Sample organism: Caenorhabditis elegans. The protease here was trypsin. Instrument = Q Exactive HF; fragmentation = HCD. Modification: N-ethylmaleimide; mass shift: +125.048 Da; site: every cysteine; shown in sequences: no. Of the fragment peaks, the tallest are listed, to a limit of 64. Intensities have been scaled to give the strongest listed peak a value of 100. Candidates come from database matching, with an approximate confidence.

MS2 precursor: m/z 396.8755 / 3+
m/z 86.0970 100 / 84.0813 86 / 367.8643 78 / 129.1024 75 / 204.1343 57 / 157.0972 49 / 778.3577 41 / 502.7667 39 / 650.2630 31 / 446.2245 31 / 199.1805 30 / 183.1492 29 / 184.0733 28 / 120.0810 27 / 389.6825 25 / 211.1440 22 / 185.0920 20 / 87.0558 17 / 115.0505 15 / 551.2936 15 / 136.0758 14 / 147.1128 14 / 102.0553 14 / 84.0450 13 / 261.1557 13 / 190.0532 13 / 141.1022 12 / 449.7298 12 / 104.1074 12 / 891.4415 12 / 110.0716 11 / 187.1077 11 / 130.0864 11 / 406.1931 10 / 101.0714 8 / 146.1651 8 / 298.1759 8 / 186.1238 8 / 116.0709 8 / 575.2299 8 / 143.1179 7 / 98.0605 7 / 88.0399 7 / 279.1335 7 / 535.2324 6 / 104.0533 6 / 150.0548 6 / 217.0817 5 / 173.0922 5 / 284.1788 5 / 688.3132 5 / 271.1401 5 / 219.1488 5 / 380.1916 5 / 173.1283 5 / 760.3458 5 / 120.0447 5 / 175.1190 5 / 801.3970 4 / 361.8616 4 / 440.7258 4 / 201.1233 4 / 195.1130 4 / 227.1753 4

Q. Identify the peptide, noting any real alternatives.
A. SPLIKDESDGK (almost certain)

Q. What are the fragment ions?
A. 86.0970 = Imm-L/I | 84.0813 = Imm-K-NH3 | 367.8643 = y10^3+ | 129.1024 = y1-H2O | 204.1343 = y2 | 157.0972 = a2 | 778.3577 = y7 | 502.7667 = y9^2+ | 650.2630 = y6 | 446.2245 = y8^2+ | 199.1805 = int LI-CO | 183.1492 = int PL-CO | 389.6825 = y7^2+ | 211.1440 = int PL | 185.0920 = b2 | 551.2936 = y10^2+ | 147.1128 = y1 | 102.0553 = Imm-E | 84.0450 = Imm-E-H2O | 891.4415 = y8 | 187.1077 = y2-NH3 | 130.0864 = y1-NH3 | 406.1931 = y4 | 298.1759 = b3 | 186.1238 = y2-H2O | 88.0399 = Imm-D | 535.2324 = y5 | 217.0817 = int ES | 760.3458 = y7-H2O | 227.1753 = int LI